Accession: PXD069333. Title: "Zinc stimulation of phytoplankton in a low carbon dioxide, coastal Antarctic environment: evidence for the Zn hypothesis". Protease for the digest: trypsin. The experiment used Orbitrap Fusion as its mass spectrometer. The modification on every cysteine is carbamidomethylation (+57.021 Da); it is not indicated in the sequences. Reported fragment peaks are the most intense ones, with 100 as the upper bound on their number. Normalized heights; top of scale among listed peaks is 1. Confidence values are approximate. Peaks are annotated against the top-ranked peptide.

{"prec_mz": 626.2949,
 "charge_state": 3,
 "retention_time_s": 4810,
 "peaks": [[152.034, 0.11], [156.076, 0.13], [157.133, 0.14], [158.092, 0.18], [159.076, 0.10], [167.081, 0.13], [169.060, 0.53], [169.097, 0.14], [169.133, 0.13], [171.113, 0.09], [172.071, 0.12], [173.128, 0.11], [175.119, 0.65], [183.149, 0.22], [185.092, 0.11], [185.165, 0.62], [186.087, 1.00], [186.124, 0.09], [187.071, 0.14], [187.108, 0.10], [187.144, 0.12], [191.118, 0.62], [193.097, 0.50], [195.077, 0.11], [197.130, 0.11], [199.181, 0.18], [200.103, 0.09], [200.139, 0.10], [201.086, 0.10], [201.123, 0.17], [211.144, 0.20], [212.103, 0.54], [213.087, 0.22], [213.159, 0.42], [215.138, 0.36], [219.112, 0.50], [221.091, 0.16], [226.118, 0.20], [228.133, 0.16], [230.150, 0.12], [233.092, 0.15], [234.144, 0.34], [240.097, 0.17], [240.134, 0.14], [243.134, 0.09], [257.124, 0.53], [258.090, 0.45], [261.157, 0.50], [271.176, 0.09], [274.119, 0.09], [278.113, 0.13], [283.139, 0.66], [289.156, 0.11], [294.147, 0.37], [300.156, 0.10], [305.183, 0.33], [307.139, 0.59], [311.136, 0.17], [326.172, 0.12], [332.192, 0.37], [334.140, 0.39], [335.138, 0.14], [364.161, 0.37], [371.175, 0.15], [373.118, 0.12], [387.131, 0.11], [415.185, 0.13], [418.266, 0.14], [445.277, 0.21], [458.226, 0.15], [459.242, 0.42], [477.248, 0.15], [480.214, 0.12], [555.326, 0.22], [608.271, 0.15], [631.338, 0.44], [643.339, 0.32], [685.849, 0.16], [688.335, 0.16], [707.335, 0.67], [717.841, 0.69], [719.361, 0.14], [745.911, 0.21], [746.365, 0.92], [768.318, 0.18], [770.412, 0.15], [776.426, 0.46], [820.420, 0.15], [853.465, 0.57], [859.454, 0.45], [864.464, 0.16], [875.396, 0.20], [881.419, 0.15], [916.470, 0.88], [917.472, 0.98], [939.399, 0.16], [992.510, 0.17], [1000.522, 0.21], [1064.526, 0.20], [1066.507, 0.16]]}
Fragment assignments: 234.144 is y2 +SK, 305.183 is y3 +A, 418.266 is y4 +L, 555.326 is y5 +H, 770.412 is y7 +SQ, 1064.526 is y9 +FM(+15.99), 717.841 is y12^2 +PCL, 186.087 is b2 +AN, 257.124 is b3 +A, 201.123 is y4-NH3^2, 1000.522 is y9-CH4SO, 685.849 is y12-CH4SO^2, 169.060 is b2-NH3, 240.097 is b3-NH3, 311.136 is b4-NH3, 158.092 is a2
Sequences that fit:
  ANAADPCLFM(+15.99)SQHLASK | secure
Chemical formula: C79H125N23O26S2 | Theoretical neutral mass: 1875.8608 Da | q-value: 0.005 | Stretches of unproven order: A1-N2, A4-D5, P6-L8, F9-M10, S11-Q12, S16-K17